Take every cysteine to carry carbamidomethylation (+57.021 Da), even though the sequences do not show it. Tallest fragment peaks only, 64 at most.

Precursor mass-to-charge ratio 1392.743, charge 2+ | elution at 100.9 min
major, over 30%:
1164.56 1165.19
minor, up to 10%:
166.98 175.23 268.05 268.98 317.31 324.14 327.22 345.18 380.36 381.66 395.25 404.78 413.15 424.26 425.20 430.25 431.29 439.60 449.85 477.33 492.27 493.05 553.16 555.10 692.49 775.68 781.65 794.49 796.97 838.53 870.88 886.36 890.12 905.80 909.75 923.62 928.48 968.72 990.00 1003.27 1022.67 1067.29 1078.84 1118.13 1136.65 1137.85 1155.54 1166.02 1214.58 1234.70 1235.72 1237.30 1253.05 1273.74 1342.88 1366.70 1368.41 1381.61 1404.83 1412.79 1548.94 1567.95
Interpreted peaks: 175.23 = y1; 794.49 = y6; 1022.67 = y8; 1234.70 = y10; 1404.83 = y12; 1548.94 = y14; 1067.29 = y20(2+); 1164.56 = y22(2+); 345.18 = b4; 781.65 = b8; 327.22 = b4-H2O; 317.31 = a4; 1235.72 = y10+i
Peptide call: SLSGLPPEPASLSGSGLVLIDLQNTYR
Conf.: high, 99%
PTMs: none
Matched intensity: 40%
Cleavages seen: 10 of 26
Precursor neutral mass: 2783.471 Da
Stretches of unproven order: S1-G4, P9-S13, G14-S15, G16-L17, V18-L19, I20-D21, L22-Y26

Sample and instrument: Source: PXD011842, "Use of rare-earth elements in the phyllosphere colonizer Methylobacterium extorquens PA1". Biological source: Methylorubrum extorquens PA1. The sample: strain: PA1; material: bacterial cells. The digestion used trypsin. Precursors were fragmented using HCD; instrument: Orbitrap Fusion. The fragment scans are low resolution (about ±0.5 m/z).